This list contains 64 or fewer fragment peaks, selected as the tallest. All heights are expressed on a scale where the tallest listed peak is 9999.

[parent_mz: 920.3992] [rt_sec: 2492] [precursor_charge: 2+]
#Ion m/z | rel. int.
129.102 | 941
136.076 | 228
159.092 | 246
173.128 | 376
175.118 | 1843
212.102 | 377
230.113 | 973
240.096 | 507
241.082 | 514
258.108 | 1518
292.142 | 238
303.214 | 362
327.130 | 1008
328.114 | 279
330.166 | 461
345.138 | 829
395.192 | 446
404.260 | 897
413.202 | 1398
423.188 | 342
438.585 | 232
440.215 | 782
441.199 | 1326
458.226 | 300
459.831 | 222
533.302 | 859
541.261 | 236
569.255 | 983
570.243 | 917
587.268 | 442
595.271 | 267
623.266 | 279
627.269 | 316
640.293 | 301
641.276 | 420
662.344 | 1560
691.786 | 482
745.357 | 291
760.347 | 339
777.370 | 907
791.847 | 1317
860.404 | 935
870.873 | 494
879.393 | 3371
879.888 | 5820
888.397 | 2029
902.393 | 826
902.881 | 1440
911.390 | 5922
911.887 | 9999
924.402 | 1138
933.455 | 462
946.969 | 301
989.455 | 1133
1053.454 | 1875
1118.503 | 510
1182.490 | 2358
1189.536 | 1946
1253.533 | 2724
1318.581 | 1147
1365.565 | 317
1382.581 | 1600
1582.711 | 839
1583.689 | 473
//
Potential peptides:
  QESLEAEEM[Oxidation]DEETKR (near certain, 99%)
Modified residues: oxidation on M9; Backbone bonds with an ion: 13 of 14; Measured neutral mass: 1838.784 Da; Order not shown by the fragments: Q1-E2
Identified fragments: 175.118 is y1, 303.214 is y2, 404.260 is y3, 533.302 is y4, 662.344 is y5, 777.370 is y6, 924.402 is y7, 1053.454 is y8, 1182.490 is y9, 1253.533 is y10, 627.269 is y10++, 1382.581 is y11, 691.786 is y11++, 1582.711 is y13, 791.847 is y13++, 258.108 is b2, 345.138 is b3, 458.226 is b4, 587.268 is b5, 760.347 is y6-NH3, 860.404 is y7-CH4SO, 989.455 is y8-CH4SO, 1189.536 is y10-CH4SO, 595.271 is y10-CH4SO++, 1318.581 is y11-CH4SO, 1365.565 is y11-NH3, 240.096 is b2-H2O, 241.082 is b2-NH3, 327.130 is b3-H2O, 328.114 is b3-NH3, 440.215 is b4-H2O, 441.199 is b4-NH3, 569.255 is b5-H2O, 570.243 is b5-NH3, 640.293 is b6-H2O, 641.276 is b6-NH3, 230.113 is a2, 888.397 is precursor-CH4SO++, 911.390 is precursor-H2O++, 911.887 is precursor-NH3++, 330.166 is int. ESL

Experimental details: Source species: Homo sapiens. Ions fragmented via HCD.